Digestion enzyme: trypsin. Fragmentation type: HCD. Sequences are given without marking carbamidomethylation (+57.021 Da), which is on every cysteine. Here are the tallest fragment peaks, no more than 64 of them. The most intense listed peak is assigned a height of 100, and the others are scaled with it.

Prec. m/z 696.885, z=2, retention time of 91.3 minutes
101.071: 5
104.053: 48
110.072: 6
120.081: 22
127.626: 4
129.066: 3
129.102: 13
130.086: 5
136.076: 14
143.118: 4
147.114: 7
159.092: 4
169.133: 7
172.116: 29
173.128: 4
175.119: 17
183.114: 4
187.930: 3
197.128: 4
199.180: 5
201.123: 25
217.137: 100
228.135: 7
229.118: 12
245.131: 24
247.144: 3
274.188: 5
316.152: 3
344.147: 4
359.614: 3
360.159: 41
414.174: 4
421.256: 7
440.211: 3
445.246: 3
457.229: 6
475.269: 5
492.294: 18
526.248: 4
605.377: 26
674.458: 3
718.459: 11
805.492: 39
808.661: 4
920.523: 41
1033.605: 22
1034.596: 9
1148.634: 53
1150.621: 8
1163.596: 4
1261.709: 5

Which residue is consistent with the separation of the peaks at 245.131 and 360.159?
The interval measures 115.028 and matches aspartate (D), residue mass 115.027.

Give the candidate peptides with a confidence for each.
#1 MLDLDSLIAFVR, 99%

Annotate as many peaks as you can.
{"104.053": "imm. M", "120.081": "imm. F", "173.128": "internal SL-CO", "175.119": "y1", "183.114": "internal SL-H2O", "201.123": "internal SL", "217.137": "a2", "229.118": "internal LD", "245.131": "b2", "247.144": "internal FV", "274.188": "y2", "316.152": "internal LDS", "344.147": "internal DLD", "360.159": "b3", "421.256": "y3", "457.229": "internal LDLD", "475.269": "y4-NH3", "492.294": "y4", "605.377": "y5", "718.459": "y6", "805.492": "y7", "920.523": "y8", "1033.605": "y9", "1148.634": "y10", "1261.709": "y11"}